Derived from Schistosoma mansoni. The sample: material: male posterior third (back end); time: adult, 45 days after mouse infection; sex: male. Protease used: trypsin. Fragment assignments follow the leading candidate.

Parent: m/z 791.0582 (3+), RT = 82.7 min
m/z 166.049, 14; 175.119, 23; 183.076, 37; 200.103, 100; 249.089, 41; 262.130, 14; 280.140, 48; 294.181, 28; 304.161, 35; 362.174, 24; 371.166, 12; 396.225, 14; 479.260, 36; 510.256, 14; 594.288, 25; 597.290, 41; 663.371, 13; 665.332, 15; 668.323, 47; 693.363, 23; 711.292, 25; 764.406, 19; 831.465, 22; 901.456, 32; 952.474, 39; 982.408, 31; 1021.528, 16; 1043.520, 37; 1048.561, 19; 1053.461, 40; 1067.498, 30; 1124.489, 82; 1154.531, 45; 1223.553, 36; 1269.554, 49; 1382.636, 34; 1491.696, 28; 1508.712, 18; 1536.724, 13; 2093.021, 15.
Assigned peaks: b3-H2O+ at 262.13, b3+ at 280.14, y2+ at 294.18, y4+ at 479.26, y5+ at 594.29, b6+ at 663.37, y6+ at 693.36, b8+ at 831.47, y10+ at 1021.53, b10+ at 1043.52, b14-NH3+ at 1491.70, b14+ at 1508.71
Rank 1: AAHVQRPAPDFC[Carbamidomethyl]GTAVVDGQFK [90%]
Formula: C104H159N31O31S | Calculated mass: 2370.1539 Da | Mass error: -0.5 ppm | Bonds covered: 10 of 21 | Observed mass: 2370.153 Da | Order not fixed by the main ion series: A1-H3, V4-R6, P7-A8, P9-D10, F11-C12, G13-T14, A15-V16, G19-Q20, F21-K22